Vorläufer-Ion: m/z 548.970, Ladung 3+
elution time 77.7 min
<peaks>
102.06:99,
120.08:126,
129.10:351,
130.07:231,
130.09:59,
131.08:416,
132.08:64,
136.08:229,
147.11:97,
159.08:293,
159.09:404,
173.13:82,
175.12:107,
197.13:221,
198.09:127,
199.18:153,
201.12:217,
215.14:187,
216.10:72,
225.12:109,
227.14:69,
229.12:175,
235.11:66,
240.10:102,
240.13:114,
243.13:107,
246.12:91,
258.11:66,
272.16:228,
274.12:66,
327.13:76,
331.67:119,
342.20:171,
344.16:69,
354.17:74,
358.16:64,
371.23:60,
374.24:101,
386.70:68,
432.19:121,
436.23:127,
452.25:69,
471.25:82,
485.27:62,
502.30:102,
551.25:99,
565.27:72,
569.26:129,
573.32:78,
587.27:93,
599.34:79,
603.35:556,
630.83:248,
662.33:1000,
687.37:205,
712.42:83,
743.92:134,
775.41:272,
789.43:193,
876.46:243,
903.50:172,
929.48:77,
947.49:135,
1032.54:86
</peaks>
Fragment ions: {"102.06": "imm E", "120.08": "imm F", "131.08": "a2", "159.08": "b2", "175.12": "y1", "272.16": "b3", "331.67": "y5²⁺", "342.20": "int LLD", "358.16": "int DLE", "371.23": "int LEK", "436.23": "y3", "452.25": "y7²⁺", "471.25": "int LDLE", "565.27": "y4", "573.32": "y9²⁺", "630.83": "y10²⁺", "662.33": "y5", "687.37": "y11²⁺", "743.92": "y12²⁺", "775.41": "y6", "903.50": "y7", "1032.54": "y8"}
Interpretation: SALLDLEKLPEFNR - secure
Modifications: none
Chemical formula: C74H121N19O23
Monoisotopic mass: 1643.8883 Da
Share of listed intensity explained: 42%
Protein match: Nondiscriminating glutamyl-tRNA synthetase EARS2, mitochondrial (EARS2, Q5JPH6)
Location: 343-356
Precursor neutral mass: 1643.888 Da
Order taken from the database: S1-A2, F12-N13

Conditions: The material is from Homo sapiens. Sample conditions: material: kidney tissue; method: LC-MS/MS, Q Exactive HF. The fragmentation method was HCD.